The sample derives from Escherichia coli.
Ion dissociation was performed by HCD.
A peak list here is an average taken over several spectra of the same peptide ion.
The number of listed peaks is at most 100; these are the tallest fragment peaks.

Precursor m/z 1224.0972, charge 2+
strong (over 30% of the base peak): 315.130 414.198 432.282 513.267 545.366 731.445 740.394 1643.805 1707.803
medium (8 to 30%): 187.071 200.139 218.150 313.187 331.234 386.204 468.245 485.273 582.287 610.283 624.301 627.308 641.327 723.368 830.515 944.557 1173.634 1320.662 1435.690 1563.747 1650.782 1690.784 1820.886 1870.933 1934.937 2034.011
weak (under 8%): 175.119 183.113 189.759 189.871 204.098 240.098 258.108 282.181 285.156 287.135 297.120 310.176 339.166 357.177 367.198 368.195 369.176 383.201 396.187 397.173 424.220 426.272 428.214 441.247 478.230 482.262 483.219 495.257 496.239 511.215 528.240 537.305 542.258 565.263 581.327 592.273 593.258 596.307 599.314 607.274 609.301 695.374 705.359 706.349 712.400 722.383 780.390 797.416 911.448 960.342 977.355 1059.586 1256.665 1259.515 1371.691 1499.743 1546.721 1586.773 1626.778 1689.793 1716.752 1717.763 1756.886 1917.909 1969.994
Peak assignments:
| m/z | ion |
|---|---|
| 218.150 | y2 |
| 331.234 | y3 |
| 432.282 | y4 |
| 545.366 | y5 |
| 731.445 | y6 |
| 830.515 | y7 |
| 944.557 | y8 |
| 1059.586 | y9 |
| 1173.634 | y10 |
| 1320.662 | y11 |
| 1435.690 | y12 |
| 1563.747 | y13 |
| 1650.782 | y14 |
| 1707.803 | y15 |
| 1820.886 | y16 |
| 1934.937 | y17 |
| 2034.011 | y18 |
| 187.071 | b2 |
| 315.130 | b3 |
| 414.198 | b4 |
| 513.267 | b5 |
| 627.308 | b6 |
| 740.394 | b7 |
| 797.416 | b8 |
| 1716.752 | b16 |
| 200.139 | y2-H2O |
| 1256.665 | y11-CH4SO |
| 1371.691 | y12-CH4SO |
| 1499.743 | y13-CH4SO |
| 1546.721 | y13-NH3 |
| 1586.773 | y14-CH4SO |
| 1643.805 | y15-CH4SO |
| 1689.793 | y15-H2O |
| 1690.784 | y15-NH3 |
| 1756.886 | y16-CH4SO |
| 1870.933 | y17-CH4SO |
| 1917.909 | y17-NH3 |
| 1969.994 | y18-CH4SO |
| 297.120 | b3-H2O |
| 396.187 | b4-H2O |
| 397.173 | b4-NH3 |
| 495.257 | b5-H2O |
| 496.239 | b5-NH3 |
| 609.301 | b6-H2O |
| 610.283 | b6-NH3 |
| 722.383 | b7-H2O |
| 723.368 | b7-NH3 |
| 780.390 | b8-NH3 |
| 287.135 | a3 |
| 386.204 | a4 |
| 485.273 | a5 |
| 599.314 | a6 |
| 712.400 | a7 |
| 240.098 | EQ-H2O internal |
| 258.108 | EQ internal |
| 285.156 | NIG internal |
| 313.187 | VVN internal |
| 339.166 | EQV-H2O internal |
| 357.177 | EQV internal |
| 426.272 | VVNI internal |
| 441.247 | QVVN internal |
| 1717.763 | b16+i |
Possible identities:
#1 GEQVVNIGSQDM(+15.99)NDNVWLTLAK (near certain)
Modified residues: oxidation on M12
Monoisotopic mass: 2446.1798 Da
Bond coverage: 19 of 21
Species: Escherichia coli